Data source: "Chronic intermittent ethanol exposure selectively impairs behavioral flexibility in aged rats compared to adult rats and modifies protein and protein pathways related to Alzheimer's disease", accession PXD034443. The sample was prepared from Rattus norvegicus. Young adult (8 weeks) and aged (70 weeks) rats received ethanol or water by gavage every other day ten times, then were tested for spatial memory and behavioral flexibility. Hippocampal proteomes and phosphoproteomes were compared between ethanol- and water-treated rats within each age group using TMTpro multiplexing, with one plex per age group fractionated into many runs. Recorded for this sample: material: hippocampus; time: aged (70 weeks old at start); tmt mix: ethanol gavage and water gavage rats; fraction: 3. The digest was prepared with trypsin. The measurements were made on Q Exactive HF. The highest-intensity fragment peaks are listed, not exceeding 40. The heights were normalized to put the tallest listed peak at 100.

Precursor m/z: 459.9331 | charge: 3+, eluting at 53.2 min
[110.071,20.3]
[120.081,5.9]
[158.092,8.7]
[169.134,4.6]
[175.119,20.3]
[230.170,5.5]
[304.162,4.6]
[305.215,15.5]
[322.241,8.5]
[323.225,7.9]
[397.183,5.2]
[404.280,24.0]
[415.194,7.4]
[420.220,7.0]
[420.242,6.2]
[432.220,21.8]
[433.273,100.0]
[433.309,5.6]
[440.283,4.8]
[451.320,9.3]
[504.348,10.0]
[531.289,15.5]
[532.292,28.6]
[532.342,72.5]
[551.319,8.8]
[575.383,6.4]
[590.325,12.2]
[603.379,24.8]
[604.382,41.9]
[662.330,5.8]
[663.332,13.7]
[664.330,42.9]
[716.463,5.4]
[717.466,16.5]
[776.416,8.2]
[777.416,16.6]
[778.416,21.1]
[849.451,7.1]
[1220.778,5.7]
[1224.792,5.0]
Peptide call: [TMTpro]-QVALMVQER - 99%
Calculated mass: 1376.7771 Da
Error: +0.3 ppm
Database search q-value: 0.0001
From protein: Alpha-aminoadipic semialdehyde dehydrogenase (Aldh7a1, Q64057)
Protein positions: 281-289
Stretches of unproven order: none
Fragment matches: 175.119: y1 +R, 304.162: y2 +E, 432.220: y3 +Q, 531.289: y4 +V, 662.330: y5 +M, 433.273: b1 +[TMTpro]-Q, 532.342: b2 +V, 603.379: b3 +A, 716.463: b4 +L, 158.092: y1-NH3, 415.194: y3-NH3, 504.348: a2, 575.383: a3, 305.215: intact tag